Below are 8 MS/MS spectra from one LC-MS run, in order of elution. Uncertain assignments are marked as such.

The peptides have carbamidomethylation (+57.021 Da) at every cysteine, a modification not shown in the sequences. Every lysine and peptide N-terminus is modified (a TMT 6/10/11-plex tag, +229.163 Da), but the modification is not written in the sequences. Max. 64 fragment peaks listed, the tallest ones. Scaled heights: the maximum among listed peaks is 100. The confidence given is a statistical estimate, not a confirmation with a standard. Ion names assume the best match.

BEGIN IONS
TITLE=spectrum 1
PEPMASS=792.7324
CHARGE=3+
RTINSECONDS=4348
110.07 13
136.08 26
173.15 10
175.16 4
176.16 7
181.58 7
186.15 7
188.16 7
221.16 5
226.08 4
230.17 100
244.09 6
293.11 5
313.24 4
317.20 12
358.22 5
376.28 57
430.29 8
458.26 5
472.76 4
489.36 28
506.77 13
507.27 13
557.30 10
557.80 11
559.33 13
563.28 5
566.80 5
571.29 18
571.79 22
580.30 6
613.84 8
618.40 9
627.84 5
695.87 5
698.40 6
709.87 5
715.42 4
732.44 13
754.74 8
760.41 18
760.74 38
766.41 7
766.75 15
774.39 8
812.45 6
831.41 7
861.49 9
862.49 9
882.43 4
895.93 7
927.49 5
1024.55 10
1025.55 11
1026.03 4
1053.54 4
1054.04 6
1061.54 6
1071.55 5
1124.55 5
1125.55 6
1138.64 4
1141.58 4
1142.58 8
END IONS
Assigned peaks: y1 +K = 376.28, y2 +L = 489.36, y3 +E = 618.40, y4 +N = 732.44, y5 +E = 861.49, y6 +Y = 1024.55, b1 +S = 317.20, b2 +L = 430.29, b3 +E = 559.33, b4 +R = 715.42, b4++ = 358.22, b4-NH3 = 698.40, b5-NH3 = 812.45, b7-H3PO4++ = 506.77, b8-H3PO4 = 1141.58, b8-H3PO4++ = 571.29, b9-H3PO4++ = 627.84, Y immonium = 136.08, whole tag = 230.17, b7-H3PO4++ iso1 = 507.27, b8-H3PO4++ iso1 = 571.79, y5 iso1 = 862.49, y6 iso1 = 1025.55
Top hit: SLERNNS(+79.97)EIYENELK
Match confidence: high
Mods: phosphorylation on S7
Source protein: Uncharacterized protein (PF3D7_0825000, C0H4X7)
Organism: Plasmodium falciparum

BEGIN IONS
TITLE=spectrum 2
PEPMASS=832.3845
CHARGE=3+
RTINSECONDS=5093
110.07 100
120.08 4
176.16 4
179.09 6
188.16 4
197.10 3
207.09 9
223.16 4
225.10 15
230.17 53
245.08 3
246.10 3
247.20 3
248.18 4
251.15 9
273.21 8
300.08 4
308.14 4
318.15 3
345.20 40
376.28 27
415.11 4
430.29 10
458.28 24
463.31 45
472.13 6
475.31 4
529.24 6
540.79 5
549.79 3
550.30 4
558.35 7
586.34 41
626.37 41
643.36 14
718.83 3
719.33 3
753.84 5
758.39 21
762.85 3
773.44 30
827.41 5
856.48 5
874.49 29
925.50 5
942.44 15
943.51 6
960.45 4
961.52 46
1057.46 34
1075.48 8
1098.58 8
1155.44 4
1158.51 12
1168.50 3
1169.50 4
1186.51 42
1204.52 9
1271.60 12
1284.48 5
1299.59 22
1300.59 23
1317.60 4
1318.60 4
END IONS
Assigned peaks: y1 +K = 376.28, y2 +S = 463.31, y3 +Y = 626.37, y4 +F = 773.44, y5 +T = 874.49, y6 +S = 961.52, y7 +H = 1098.58, y7++ = 549.79, b1 +D = 345.20, b2 +L = 458.28, b3 +Q = 586.34, b4 +G = 643.36, b5 +D = 758.39, b8 +S(+79.97)DD = 1155.44, b9 +E = 1284.48, y2-H2O++ = 223.16, y5-H2O = 856.48, y6-H2O = 943.51, y7-H2O++ = 540.79, b6-H3PO4 = 827.41, b7-H3PO4 = 942.44, b8-H3PO4 = 1057.46, b9-H3PO4 = 1186.51, b10-H3PO4 = 1299.59, b11-H3PO4++ = 718.83, a2 = 430.29, a3 = 558.35, internal HS-CO = 197.10, internal HS-H2O = 207.09, internal HS = 225.10, internal DE = 245.08, internal LH = 251.15, H immonium = 110.07, F immonium = 120.08, whole tag = 230.17, y7++ iso1 = 550.30, b11-H3PO4++ iso1 = 719.33, b10-H3PO4 iso1 = 1300.59
Top hit: DLQGDS(+79.97)DDELHSTFYSK
Match confidence: high
Mods: phosphorylation on S6
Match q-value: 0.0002
Source protein: Rhoptry-associated membrane antigen (PF3D7_0707300, C0H4M0)
Organism: Plasmodium falciparum

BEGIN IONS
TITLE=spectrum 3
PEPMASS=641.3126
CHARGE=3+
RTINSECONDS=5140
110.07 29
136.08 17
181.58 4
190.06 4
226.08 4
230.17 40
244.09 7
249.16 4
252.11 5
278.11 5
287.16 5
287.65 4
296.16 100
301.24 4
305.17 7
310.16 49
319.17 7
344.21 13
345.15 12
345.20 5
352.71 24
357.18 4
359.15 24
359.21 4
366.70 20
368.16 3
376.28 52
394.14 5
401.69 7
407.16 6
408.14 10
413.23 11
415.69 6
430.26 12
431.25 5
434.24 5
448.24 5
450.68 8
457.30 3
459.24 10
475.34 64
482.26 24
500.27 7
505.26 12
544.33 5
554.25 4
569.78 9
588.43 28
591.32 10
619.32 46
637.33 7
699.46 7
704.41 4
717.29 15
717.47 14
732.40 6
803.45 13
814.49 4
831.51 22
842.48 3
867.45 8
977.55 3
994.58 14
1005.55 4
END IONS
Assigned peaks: y1 +K = 376.28, y2 +V = 475.34, y3 +I = 588.43, y4 +E = 717.47, y5 +N = 831.51, y6 +Y = 994.58, b1 +N = 344.21, b4++ +S(+79.97)S(+79.97)H = 408.14, y4-H2O = 699.46, y5-NH3 = 814.49, y6-NH3 = 977.55, b2-H3PO4 = 413.23, b4-H3PO4 = 717.29, b4-H3PO4++ = 359.15, b5-H3PO4++ = 415.69, b7-H3PO4++ = 554.25, internal NEI = 357.18, internal YNE = 407.16, H immonium = 110.07, Y immonium = 136.08, whole tag = 230.17
Top hit: NS(+79.97)S(+79.97)HLYNEIVK
Match confidence: fairly high
Mods: phosphorylation on S2 and phosphorylation on S3
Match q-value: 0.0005
Source protein: Uncharacterized protein (PF3D7_0308300, O77324)
Organism: Plasmodium falciparum

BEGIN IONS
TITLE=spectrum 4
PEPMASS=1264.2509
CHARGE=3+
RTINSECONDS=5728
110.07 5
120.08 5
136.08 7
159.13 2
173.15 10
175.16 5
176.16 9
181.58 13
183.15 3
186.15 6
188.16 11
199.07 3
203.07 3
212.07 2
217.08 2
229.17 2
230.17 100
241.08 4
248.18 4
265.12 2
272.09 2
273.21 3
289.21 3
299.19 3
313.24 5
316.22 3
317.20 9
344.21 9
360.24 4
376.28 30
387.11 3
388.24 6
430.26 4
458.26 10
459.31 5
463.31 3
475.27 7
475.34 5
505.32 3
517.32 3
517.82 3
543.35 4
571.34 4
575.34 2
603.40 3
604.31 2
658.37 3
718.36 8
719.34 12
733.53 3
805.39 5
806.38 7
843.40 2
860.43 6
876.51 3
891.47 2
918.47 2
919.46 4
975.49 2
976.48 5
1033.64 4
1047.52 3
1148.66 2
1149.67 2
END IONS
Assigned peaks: y1 +K = 376.28, y2 +K = 733.53, y5 +GEN = 1033.64, y5++ = 517.32, y6 +D = 1148.66, b1 +S = 317.20, b2 +A = 388.24, b3 +S = 475.27, b5 +QD = 718.36, b6 +S = 805.39, b7 +L = 918.47, b8 +G = 975.49, a1 = 289.21, a2 = 360.24, internal GENK = 658.37, F immonium = 120.08, Y immonium = 136.08, whole tag = 230.17, y5++ iso1 = 517.82, y6 iso1 = 1149.67
Top hit: SASQDSLGAGFS(+79.97)DSDSDSEYEVVDGENKK
Match confidence: very low
Next best: SASQDSLGAGFSDS(+79.97)DSDSEYEVVDGENKK (very low); SASQDSLGAGFSDSDS(+79.97)DSEYEVVDGENKK (very low); SASQDSLGAGFSDSDSDS(+79.97)EYEVVDGENKK (very low)
The doubt is over which residue is modified.

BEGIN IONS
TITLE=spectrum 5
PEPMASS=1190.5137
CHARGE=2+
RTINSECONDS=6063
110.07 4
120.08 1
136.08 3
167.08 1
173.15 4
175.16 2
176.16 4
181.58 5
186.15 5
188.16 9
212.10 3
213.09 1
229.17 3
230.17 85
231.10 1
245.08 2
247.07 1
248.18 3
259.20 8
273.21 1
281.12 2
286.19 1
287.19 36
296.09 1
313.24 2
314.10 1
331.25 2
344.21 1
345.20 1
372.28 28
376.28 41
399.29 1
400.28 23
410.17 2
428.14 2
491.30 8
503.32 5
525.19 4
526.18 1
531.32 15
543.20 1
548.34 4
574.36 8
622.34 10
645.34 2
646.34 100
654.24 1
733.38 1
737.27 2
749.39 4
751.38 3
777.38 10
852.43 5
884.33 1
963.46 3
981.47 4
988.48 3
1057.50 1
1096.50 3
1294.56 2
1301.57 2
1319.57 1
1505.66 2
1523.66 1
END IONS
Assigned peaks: y1 +K = 376.28, y2 +D = 491.30, y3 +M = 622.34, y4 +E = 751.38, y5 +T = 852.43, y6 +E = 981.47, y7 +D = 1096.50, b1 +G = 287.19, b2 +I = 400.28, b3 +M = 531.32, b4 +D = 646.34, b5 +M = 777.38, b7 +PN = 988.48, y4-H2O = 733.38, y6-H2O = 963.46, y9-H3PO4 = 1294.56, y11-H3PO4 = 1505.66, b8-H3PO4 = 1057.50, b10-H3PO4 = 1301.57, a1 = 259.20, a2 = 372.28, a3 = 503.32, a5 = 749.39, internal PN = 212.10, internal ET-H2O = 213.09, internal ET = 231.10, internal ED = 245.08, internal MD = 247.07, whole tag = 230.17
Top hit: GIMDMPNS(+79.97)EDETEMDK
Match confidence: high
Mods: phosphorylation on S8
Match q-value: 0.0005
Source protein: Uncharacterized protein (PF3D7_1359900, A0A5K1K916)
Organism: Plasmodium falciparum

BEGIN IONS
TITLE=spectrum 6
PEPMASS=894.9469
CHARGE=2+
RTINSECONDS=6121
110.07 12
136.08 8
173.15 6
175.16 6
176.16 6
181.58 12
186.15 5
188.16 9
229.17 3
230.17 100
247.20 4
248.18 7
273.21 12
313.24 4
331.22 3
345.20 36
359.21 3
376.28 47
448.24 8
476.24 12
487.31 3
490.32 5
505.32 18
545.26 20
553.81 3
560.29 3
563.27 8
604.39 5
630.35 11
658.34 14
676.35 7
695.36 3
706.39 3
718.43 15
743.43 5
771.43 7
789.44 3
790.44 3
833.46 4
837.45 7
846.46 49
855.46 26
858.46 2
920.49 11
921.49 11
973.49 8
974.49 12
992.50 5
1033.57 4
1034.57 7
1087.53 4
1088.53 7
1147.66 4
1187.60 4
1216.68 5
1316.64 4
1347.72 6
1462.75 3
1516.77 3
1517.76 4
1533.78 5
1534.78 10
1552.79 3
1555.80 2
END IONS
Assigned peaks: y1 +K = 376.28, y2 +E = 505.32, y3 +V = 604.39, y4 +N = 718.43, y5 +D = 833.46, y6 +S = 920.49, y7 +I = 1033.57, b1 +D = 345.20, b2 +M = 476.24, y2-H2O = 487.31, b3-H3PO4 = 545.26, b4-H3PO4 = 658.34, b5-H3PO4 = 771.43, b6-H3PO4 = 858.46, b7-H3PO4 = 973.49, b8-H3PO4 = 1087.53, a2 = 448.24, whole tag = 230.17, y6 iso1 = 921.49
Top hit: DMS(+79.97)LISDNVEK
Match confidence: fairly high
Next best: DMSLIS(+79.97)DNVEK (very low)
The doubt is over which residue is modified.
Mods: phosphorylation on S3
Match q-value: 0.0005
Source protein: Dual 3',5'-cyclic-AMP and -GMP phosphodiesterase beta (PDEbeta, Q8I6Z7)
Organism: Plasmodium falciparum

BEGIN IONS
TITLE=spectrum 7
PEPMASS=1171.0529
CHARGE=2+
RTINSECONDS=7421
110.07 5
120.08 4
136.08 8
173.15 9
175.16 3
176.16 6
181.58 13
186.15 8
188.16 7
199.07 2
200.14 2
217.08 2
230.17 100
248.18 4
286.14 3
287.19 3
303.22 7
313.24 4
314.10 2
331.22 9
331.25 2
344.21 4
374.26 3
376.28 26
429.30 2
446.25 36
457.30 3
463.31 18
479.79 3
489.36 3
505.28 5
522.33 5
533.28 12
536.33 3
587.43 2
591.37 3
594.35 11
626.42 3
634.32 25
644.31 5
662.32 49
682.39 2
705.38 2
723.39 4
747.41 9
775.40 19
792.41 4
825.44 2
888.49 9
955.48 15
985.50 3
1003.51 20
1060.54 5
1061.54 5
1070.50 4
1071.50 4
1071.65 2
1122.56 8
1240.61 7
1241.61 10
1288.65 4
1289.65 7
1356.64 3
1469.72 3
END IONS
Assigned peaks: y1 +K = 376.28, y2 +S = 463.31, y3 +M = 594.35, y4 +E = 723.39, b1 +T = 331.22, b2 +D = 446.25, b3 +S = 533.28, b4 +E = 662.32, b5 +I = 775.40, b6 +L = 888.49, b7 +D = 1003.51, b8 +G = 1060.54, b10 +LD = 1288.65, y4-H2O = 705.38, y5-H3PO4 = 792.41, y6-H3PO4 = 955.48, y7-H3PO4 = 1070.50, y9-H3PO4 = 1240.61, b4-H2O = 644.31, b7-H2O = 985.50, a1 = 303.22, a3 = 505.28, a4 = 634.32, a5 = 747.41, internal SE-H2O = 199.07, internal SE = 217.08, internal LDG = 286.14, Y immonium = 136.08, whole tag = 230.17, b8 iso1 = 1061.54, y7-H3PO4 iso1 = 1071.50, y9-H3PO4 iso1 = 1241.61
Top hit: TDSEILDGLDYS(+79.97)EMSK
Match confidence: high
Mods: phosphorylation on S12
Source protein: cAMP-dependent protein kinase regulatory subunit (PF3D7_1223100, Q7KQK0)
Organism: Plasmodium falciparum

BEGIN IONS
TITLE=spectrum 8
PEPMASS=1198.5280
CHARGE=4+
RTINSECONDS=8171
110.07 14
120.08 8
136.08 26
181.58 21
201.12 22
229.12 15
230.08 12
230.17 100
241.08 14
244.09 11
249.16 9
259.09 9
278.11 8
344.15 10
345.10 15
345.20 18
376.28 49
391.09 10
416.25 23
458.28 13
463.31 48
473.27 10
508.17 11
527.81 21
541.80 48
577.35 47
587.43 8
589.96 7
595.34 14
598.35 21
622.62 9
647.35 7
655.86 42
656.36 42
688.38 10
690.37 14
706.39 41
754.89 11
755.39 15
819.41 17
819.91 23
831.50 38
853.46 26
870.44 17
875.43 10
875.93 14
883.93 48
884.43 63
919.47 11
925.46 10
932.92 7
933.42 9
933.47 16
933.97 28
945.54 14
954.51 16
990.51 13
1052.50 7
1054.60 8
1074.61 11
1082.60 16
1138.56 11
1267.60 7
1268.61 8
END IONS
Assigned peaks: y1 +K = 376.28, y2 +S = 463.31, y3 +N = 577.35, y4 +E = 706.39, y5 +F = 853.46, y6 +T = 954.51, b1 +K = 587.43, b3 +ED = 831.50, b3++ = 416.25, b4 +N = 945.54, b4++ = 473.27, b5 +H = 1082.60, b5++ = 541.80, b6++ +I = 598.35, b7++ +D = 655.86, b11++ = 932.92, y4-H2O = 688.38, y7-NH3 = 1052.50, y8-H3PO4 = 1138.56, y9-H3PO4 = 1267.60, b7-NH3++ = 647.35, b8-H3PO4++ = 690.37, b9-H3PO4++ = 754.89, b10-H3PO4++ = 819.41, b11-H3PO4++ = 883.93, b12-H3PO4++ = 933.47, a5 = 1054.60, internal ID-CO = 201.12, internal ID = 229.12, internal DN = 230.08, internal EE-H2O = 241.08, internal DQ = 244.09, internal EE = 259.09, internal YN = 278.11, internal DDI = 344.15, internal NDD = 345.10, internal YNDD = 508.17, H immonium = 110.07, F immonium = 120.08, Y immonium = 136.08, whole tag = 230.17, b7++ iso1 = 656.36, b9-H3PO4++ iso1 = 755.39, b10-H3PO4++ iso1 = 819.91, b11-H3PO4++ iso1 = 884.43, b11++ iso1 = 933.42, b12-H3PO4++ iso1 = 933.97, y9-H3PO4 iso1 = 1268.61
Top hit: KEDNHIDS(+79.97)EEEVLYNDDIDLEEDQES(+79.97)DTFENSK
Match confidence: fairly high
Next best: KEDNHIDS(+79.97)EEEVLY(+79.97)NDDIDLEEDQESDTFENSK (very low)
The doubt is over which residue is modified.
Mods: phosphorylation on S8 and phosphorylation on S26
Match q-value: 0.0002
Source protein: Small subunit rRNA processing factor, putative (PF3D7_1207100, Q8I5X4)
Organism: Plasmodium falciparum

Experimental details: Species of origin: Plasmodium falciparum 3D7. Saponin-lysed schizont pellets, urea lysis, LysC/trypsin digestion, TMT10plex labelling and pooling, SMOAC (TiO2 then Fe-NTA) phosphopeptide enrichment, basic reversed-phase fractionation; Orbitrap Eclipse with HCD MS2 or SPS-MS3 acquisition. The sample: strain: 3D7 DiCre PP7-HA:loxP; material: schizonts (saponin-lysed parasite pellet); medium: RPMI 1640 with Albumax II in human erythrocytes; extract: SMOAC phosphopeptide enrichment, basic reversed-phase fractionation; tmt channels: vehicle (DMSO) vs rapamycin-induced PP7 disruption, 5 each; fraction: fraction 4. Digested with trypsin. Spectra were acquired by HCD fragmentation; the instrument was Orbitrap Eclipse.